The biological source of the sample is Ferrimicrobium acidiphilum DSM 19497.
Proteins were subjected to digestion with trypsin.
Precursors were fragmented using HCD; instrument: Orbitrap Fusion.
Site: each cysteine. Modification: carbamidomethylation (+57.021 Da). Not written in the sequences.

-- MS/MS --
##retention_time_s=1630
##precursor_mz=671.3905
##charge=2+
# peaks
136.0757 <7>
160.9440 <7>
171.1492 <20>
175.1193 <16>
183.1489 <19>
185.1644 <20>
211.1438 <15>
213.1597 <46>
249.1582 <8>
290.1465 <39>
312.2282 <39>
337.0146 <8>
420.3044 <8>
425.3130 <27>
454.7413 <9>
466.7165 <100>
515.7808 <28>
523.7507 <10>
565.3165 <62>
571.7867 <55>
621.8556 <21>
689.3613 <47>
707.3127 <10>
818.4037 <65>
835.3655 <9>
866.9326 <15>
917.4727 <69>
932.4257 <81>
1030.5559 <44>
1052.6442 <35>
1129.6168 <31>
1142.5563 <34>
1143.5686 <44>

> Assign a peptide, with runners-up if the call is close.
VLVLVEGVKDDR (99%)

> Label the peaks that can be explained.
175.1193 [y1] | 185.1644 [a2] | 213.1597 [b2] | 290.1465 [y2] | 312.2282 [b3] | 425.3130 [b4] | 515.7808 [y9 2+] | 565.3165 [y10 2+] | 621.8556 [y11 2+] | 689.3613 [y6] | 818.4037 [y7] | 917.4727 [y8] | 1030.5559 [y9] | 1052.6442 [b10] | 1129.6168 [y10]

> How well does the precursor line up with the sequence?
By calculation the m/z is 671.3905, which means an error of +0.1 ppm.